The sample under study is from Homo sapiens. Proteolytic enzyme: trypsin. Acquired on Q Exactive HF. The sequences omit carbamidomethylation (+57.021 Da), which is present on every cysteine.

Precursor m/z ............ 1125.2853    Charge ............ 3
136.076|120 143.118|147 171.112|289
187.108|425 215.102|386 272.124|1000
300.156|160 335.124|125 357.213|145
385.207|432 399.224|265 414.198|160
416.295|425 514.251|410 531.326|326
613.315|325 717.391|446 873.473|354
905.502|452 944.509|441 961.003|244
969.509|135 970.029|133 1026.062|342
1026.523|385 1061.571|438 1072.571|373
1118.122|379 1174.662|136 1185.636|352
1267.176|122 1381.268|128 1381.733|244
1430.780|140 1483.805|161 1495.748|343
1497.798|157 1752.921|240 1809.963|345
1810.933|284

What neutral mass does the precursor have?
Using (m/z − 1.00728) × 3, the mass is 3372.834 Da.

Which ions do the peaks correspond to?
143.118 = int GL-CO; 171.112 = int GL; 187.108 = a2; 215.102 = b2; 272.124 = b3; 300.156 = int GLE; 357.213 = a4; 385.207 = b4; 399.224 = int VGLE; 414.198 = int LDNA; 416.295 = y3; 514.251 = b5; 531.326 = y4; 613.315 = b6; 717.391 = y6; 873.473 = y8; 905.502 = y18(2+); 944.509 = y9; 961.003 = y19-NH3(2+); 969.509 = y19(2+); 1026.062 = y20(2+); 1026.523 = b10; 1061.571 = y21(2+); 1072.571 = y10; 1118.122 = y22(2+); 1174.662 = y23(2+); 1185.636 = y11; 1381.268 = y27(2+); 1430.780 = y28(2+); 1483.805 = y14; 1809.963 = y18

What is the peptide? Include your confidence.
DVGLEVLDNALLALQGPTAAQVLQAGVADDLRK (near certain)

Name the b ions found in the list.
b2, b3, b4, b5, b6 and b10.

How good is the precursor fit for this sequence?
The mass error is +2.6 ppm, as the calculated m/z is 1125.2824.

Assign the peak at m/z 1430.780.
The peak at m/z 1430.780 comes from y28(2+), that is, the last 28 residues (VLDNALLALQGPTAAQVLQAGVADDLRK), charge 2+.